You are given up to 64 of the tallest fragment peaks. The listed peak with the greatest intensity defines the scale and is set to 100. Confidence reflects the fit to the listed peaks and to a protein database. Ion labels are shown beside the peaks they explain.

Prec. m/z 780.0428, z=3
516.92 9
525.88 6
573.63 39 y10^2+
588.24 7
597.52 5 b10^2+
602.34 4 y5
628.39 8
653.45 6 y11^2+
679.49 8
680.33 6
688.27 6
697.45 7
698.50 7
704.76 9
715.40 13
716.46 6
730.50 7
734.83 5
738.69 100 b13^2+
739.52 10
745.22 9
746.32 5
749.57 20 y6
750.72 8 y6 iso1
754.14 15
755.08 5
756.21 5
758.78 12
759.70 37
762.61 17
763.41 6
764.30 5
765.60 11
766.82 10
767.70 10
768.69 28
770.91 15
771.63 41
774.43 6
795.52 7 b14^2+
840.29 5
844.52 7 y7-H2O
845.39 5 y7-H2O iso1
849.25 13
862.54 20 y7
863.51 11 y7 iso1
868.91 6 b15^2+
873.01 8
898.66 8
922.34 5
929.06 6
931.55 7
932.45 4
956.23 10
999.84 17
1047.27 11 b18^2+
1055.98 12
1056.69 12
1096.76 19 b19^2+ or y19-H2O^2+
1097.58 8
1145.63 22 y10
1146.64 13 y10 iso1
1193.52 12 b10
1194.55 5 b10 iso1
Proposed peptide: (cam)-AAHVFFTDSC(cam)PDALFNELVK - 20% / AAH(cam)VFFTDSC(cam)PDALFNELVK - 10% / AAHVFFTD(cam)SC(cam)PDALFNELVK - 5%
These differ only in where the modification sits.
Observed mass: 2337.107 Da

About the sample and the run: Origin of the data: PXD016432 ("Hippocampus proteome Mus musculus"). Source organism: Mus musculus. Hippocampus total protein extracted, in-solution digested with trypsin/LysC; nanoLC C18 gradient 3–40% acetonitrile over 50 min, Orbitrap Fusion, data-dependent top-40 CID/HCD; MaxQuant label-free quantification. The proteins were cleaved with trypsin. For these measurements the instrument was Orbitrap Fusion ETD and fragmentation was done by CID. Low-resolution MS/MS; allow 0.5 m/z on fragment masses.